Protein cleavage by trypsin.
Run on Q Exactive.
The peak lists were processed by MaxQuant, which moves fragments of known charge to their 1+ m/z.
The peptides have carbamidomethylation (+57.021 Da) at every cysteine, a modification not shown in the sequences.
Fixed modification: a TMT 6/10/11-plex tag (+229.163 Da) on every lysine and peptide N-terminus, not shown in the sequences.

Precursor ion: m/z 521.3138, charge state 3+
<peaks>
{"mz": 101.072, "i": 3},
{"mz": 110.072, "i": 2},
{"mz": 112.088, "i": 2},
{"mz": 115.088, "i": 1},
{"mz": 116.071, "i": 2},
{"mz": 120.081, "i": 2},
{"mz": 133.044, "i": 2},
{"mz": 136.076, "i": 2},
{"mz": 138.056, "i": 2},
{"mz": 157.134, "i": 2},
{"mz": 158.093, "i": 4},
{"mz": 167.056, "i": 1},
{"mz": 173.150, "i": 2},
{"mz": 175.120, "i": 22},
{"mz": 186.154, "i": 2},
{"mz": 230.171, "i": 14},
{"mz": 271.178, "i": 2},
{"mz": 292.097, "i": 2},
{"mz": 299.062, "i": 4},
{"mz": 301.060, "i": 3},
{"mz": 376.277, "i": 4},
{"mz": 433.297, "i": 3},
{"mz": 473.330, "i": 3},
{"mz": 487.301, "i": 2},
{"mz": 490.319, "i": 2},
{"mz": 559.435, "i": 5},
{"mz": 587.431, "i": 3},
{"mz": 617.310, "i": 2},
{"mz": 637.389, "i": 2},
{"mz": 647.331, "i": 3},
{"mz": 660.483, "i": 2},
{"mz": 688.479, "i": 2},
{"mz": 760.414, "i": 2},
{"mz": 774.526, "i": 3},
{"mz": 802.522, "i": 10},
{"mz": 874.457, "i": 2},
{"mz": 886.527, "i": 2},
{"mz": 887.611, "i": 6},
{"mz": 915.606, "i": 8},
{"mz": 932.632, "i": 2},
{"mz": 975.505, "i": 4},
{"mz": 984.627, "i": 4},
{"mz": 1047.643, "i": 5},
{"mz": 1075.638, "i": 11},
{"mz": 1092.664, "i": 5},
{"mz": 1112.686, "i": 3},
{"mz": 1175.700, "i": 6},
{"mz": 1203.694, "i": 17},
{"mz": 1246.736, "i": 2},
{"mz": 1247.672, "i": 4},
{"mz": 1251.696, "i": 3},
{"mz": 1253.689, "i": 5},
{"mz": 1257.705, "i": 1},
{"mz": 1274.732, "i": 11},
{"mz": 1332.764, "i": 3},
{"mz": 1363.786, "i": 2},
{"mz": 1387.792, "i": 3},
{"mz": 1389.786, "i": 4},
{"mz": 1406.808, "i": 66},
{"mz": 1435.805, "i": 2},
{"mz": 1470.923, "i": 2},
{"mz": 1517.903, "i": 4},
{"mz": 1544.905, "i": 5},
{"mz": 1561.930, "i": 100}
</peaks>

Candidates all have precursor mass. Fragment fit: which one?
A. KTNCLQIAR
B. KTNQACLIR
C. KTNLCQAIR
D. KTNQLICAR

Choice C, KTNLCQAIR. b and y ions matched to peaks: 11 for A, 9 for B, 13 for C and 8 for D.

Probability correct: 99%
Fragment assignments: 101.072 Q immonium | 112.088 R-NH3 immonium | 133.044 C(cam) immonium | 158.093 y1-NH3 | 175.120 y1 | 230.171 cleaved tag | 271.178 y2-NH3 | 487.301 y4 | 559.435 a1 | 587.431 b1 | 647.331 y5 | 660.483 a2 | 688.479 b2 | 760.414 y6 | 774.526 a3 | 802.522 b3 | 874.457 y7 | 887.611 a4 | 915.606 b4 | 975.505 y8 | 1047.643 a5 | 1075.638 b5 | 1175.700 a6 | 1203.694 b6 | 1246.736 a7 | 1257.705 b7-NH3 | 1274.732 b7 | 1561.930 precursor